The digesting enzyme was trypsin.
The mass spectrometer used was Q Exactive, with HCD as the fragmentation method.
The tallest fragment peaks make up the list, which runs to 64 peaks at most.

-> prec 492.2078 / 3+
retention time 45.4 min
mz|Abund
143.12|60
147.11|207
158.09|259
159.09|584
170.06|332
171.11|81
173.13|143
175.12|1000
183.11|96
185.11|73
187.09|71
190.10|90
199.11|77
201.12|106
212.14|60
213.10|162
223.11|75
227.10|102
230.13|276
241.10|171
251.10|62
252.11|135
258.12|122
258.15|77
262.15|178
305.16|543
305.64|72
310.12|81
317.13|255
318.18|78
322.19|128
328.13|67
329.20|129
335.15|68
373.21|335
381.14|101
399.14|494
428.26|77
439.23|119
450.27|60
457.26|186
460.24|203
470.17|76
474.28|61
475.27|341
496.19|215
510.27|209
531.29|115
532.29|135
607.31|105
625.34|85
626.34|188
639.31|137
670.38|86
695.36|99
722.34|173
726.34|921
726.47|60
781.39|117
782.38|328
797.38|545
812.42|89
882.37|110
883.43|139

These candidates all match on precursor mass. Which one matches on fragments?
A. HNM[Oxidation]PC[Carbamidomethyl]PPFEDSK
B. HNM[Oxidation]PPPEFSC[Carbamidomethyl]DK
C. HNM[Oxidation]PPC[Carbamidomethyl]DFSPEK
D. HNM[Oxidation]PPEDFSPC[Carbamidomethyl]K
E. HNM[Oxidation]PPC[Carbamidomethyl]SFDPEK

Option C: HNM[Oxidation]PPC[Carbamidomethyl]DFSPEK.

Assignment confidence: 99%
Fragment assignments: 147.11 y1, 252.11 b2, 258.15 y2-H2O, 335.15 b3-CH4SO, 373.21 y3, 381.14 b3-H2O, 399.14 b3, 460.24 y4, 496.19 b4, 607.31 y5, 722.34 y6, 882.37 y7